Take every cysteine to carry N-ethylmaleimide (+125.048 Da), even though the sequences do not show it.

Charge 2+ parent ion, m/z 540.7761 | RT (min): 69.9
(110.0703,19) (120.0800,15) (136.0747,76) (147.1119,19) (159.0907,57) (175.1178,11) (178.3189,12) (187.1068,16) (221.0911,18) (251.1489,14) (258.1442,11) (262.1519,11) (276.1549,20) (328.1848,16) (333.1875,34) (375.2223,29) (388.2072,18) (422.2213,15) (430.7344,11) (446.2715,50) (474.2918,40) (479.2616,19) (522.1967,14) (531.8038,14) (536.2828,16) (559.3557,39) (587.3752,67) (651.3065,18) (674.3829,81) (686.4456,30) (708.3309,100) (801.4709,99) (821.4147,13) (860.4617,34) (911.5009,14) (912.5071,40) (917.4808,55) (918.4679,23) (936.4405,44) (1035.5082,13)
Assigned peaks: 175.1178 [y1] | 262.1519 [y2] | 333.1875 [y3] | 446.2715 [y4] | 559.3557 [y5] | 674.3829 [y6] | 860.4617 [y7] | 430.7344 [y7++] | 917.4808 [y8] | 221.0911 [b2] | 522.1967 [b4] | 422.2213 [y7-NH3++] | 136.0747 [imm. Y] | 159.0907 [imm. W]
Possible peptides:
* YGWDLLASR, probability 99%
Mods: none | Calculated mass: 1079.5400 Da | Mass error: -2.2 ppm | Matched intensity: 41% | Bond coverage: 8 of 8 | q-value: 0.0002 | Observed mass: 1079.538 Da | Residues the ladder does not order: none
Probable co-eluting peptide: HIEVGDGLDVLVVEK/3 at m/z 541.30, with 147.1119 [y1] | 251.1489 [b2] | 276.1549 [y2] | 375.2223 [y3] | 474.2918 [y4] | 479.2616 [b4] | 536.2828 [b5] | 587.3752 [y5] | 651.3065 [b6] | 686.4456 [y6] | 708.3309 [b7] | 801.4709 [y7] | 821.4147 [b8] | 936.4405 [b9] | 1035.5082 [b10]

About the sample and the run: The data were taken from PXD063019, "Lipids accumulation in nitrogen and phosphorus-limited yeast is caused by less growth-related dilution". Species listed for the study: Yarrowia lipolytica and Rhodotorula toruloides. Conditions of this sample: strain: IFO0880; material: cells; method: label-free data-dependent acquisition, Orbitrap Fusion Lumos. Proteins were cut into peptides with trypsin. Fragmentation method: HCD.